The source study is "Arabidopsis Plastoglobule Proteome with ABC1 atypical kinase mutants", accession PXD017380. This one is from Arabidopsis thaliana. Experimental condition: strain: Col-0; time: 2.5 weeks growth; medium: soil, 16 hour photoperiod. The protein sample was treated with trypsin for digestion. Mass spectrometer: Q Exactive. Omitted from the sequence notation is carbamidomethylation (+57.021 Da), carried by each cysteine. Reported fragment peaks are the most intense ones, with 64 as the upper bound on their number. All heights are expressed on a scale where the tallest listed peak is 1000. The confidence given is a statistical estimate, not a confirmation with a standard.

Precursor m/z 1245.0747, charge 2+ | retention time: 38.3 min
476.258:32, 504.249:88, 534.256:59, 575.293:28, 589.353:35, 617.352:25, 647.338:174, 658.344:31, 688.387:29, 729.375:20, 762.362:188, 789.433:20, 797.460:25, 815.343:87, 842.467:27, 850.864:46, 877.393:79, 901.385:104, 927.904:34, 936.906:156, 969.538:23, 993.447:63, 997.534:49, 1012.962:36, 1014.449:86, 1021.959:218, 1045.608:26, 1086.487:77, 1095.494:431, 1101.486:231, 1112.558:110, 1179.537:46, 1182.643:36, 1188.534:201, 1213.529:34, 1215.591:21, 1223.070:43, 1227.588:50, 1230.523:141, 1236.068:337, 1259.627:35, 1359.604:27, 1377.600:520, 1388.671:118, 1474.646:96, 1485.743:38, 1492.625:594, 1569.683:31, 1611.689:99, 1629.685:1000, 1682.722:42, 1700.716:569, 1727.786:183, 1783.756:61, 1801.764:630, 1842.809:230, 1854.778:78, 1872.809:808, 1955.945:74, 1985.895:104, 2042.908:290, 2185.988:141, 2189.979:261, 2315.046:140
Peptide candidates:
  IWFGIATAHDFESHDDITEER	confident, 99%
Modifications: none | Chemical formula: C111H157N29O37 | Precursor error: +2.1 ppm | Intensity explained: 93% | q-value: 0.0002 | Precursor neutral mass: 2488.135 Da | Residues the ladder does not order: T18-E19
Peak annotations:
| m/z | ion |
|---|---|
| 1629.69 | y13 |
| 1872.81 | y16 |
| 1801.76 | y15 |
| 1492.63 | y12 |
| 1700.72 | y14 |
| 1377.60 | y11 |
| 1095.49 | y19++ |
| 1236.07 | prec-H2O++ |
| 2042.91 | y18 |
| 2189.98 | y19 |
| 1101.49 | y9 |
| 1842.81 | b16 |
| 1021.96 | y18++ |
| 1188.53 | y20++ |
| 762.36 | y6 |
| 1727.79 | b15 |
| 647.34 | y5 |
| 936.91 | y16++ |
| 2185.99 | b19 |
| 1230.52 | y10 |
| 2315.05 | b20 |
| 1388.67 | b12 |
| 1112.56 | b10 |
| 901.39 | y15++ |
| 1985.90 | y17 |
| 1611.69 | y13-H2O |
| 815.34 | y13++ |
| 1014.45 | y8 |
| 877.39 | y7 |
| 1854.78 | y16-H2O |
| 1086.49 | y19-H2O++ |
| 993.45 | y17++ |
| 1783.76 | y15-H2O |
| 534.26 | y4 |
| 997.53 | b9 |
| 850.86 | y14++ |
| 1179.54 | y20-H2O++ |
| 1682.72 | y14-H2O |
| 1012.96 | y18-H2O++ |
| 589.35 | a5 |
| 1259.63 | b11 |
| 927.90 | y16-H2O++ |
| 688.39 | b6 |
| 842.47 | b8-H2O |
| 617.35 | b5 |
| 969.54 | a9 |
| 789.43 | b7 |